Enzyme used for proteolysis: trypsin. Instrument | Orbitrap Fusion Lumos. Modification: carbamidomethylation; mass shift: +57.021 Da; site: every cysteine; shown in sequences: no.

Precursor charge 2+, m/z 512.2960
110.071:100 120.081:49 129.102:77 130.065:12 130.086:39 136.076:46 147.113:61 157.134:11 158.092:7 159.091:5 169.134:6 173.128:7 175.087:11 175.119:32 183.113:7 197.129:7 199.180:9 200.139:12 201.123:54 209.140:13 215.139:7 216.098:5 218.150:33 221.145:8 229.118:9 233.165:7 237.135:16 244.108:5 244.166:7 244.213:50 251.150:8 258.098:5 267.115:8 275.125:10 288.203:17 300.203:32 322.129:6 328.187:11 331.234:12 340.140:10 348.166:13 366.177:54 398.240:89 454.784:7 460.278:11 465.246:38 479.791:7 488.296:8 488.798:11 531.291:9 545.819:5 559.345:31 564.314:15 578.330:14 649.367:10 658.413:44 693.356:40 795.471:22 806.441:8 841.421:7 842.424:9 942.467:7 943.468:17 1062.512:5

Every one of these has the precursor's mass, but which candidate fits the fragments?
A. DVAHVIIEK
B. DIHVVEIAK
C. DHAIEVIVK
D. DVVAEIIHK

B (DIHVVEIAK). Number of matched b and y ions: 2 for A, 15 for B, 2 for C and 2 for D.

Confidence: almost certain
Peak annotations:
imm(H)	110.071
y1-H2O	129.102
y1-NH3	130.086
y1	147.113
y2-H2O	200.139
a2	201.123
int(HV-CO)	209.140
y2	218.150
b2	229.118
int(HV)	237.135
int(IH)	251.150
int(VVE)	328.187
y3	331.234
b3-H2O	348.166
b3	366.177
y7^2	398.240
y8^2	454.784
y4	460.278
b4	465.246
y5	559.345
b5	564.314
y6	658.413
b6	693.356
y7	795.471
b7	806.441